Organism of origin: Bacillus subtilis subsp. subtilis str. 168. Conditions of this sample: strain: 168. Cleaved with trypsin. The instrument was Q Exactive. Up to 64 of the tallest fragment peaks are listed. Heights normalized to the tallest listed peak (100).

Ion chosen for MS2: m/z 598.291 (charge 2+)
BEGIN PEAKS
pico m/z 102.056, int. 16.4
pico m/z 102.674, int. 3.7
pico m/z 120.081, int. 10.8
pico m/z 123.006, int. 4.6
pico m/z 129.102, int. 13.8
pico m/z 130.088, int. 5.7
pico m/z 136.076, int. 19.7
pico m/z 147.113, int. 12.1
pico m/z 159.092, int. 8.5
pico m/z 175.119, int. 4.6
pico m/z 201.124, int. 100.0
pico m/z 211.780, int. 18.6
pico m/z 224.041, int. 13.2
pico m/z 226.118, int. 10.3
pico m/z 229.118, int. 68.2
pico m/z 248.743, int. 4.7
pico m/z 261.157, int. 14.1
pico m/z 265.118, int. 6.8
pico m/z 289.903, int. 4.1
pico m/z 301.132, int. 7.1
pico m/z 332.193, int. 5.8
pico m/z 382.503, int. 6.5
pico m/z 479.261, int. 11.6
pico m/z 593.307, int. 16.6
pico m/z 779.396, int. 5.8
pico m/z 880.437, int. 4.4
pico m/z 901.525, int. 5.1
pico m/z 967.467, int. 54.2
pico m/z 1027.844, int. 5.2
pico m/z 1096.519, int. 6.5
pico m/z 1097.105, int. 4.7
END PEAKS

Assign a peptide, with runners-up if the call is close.
VESTWNFANK
Confidence in the match: 99%

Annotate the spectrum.
102.056 (imm. E) | 120.081 (imm. F) | 129.102 (y1-H2O) | 130.088 (y1-NH3) | 147.113 (y1) | 159.092 (imm. W) | 201.124 (a2) | 229.118 (b2) | 261.157 (y2) | 301.132 (int. WN) | 332.193 (y3) | 479.261 (y4) | 593.307 (y5) | 779.396 (y6) | 880.437 (y7) | 967.467 (y8) | 1096.519 (y9)

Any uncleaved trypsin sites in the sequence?
Missed sites: 0.

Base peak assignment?
The peak at m/z 201.124 is the ion a2, which here means the first 2 residues (VE), charge 1+, minus CO.